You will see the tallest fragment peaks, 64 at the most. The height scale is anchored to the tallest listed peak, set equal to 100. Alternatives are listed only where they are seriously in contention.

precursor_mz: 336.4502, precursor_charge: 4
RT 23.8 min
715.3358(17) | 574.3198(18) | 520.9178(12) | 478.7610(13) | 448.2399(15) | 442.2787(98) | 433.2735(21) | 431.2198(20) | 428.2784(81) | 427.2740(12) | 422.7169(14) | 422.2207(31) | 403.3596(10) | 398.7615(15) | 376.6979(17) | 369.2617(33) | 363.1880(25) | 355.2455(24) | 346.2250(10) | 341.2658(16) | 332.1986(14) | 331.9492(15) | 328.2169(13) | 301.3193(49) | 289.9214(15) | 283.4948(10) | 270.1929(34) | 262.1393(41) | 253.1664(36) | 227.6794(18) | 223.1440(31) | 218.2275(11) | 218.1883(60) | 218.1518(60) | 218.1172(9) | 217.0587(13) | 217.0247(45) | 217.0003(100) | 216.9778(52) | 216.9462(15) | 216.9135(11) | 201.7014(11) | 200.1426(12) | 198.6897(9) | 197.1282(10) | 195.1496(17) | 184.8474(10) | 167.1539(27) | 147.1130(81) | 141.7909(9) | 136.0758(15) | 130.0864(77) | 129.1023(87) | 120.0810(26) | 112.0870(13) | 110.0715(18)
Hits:
1. LRVLARSSPTDK: 0.99
Modifications: none
Formula: C57H103N19O18
Precursor mass error: -0.9 ppm
Explained intensity: 44%
Precursor neutral mass: 1341.772 Da
Order not fixed by the main ion series: L1-R2, L4-R6
Matched peaks: y1 147.11, y2 262.14, y3 363.19, b2 270.19, b3 369.26, b6²⁺ 355.25, b7²⁺ 398.76, b8²⁺ 442.28, y1-H2O 129.10, y1-NH3 130.09, y8-H2O²⁺ 422.22, y8-NH3²⁺ 422.72, y9-H2O²⁺ 478.76, b2-NH3 253.17, b8-H2O²⁺ 433.27, a3 341.27, parent-H2O⁴⁺ 331.95, imm(R-NH3) 112.09, parent-H2O⁴⁺ iso1 332.20

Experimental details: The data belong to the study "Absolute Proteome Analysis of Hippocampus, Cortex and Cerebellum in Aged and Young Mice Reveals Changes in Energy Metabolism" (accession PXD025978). The sample material stems from Mus musculus. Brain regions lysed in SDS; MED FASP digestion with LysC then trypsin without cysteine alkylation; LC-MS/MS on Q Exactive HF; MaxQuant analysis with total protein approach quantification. Conditions of this sample: strain: C57BL/10J; extract: SDS lysate, MED FASP LysC and trypsin digest. Digested with trypsin. Setup: Q Exactive HF, HCD.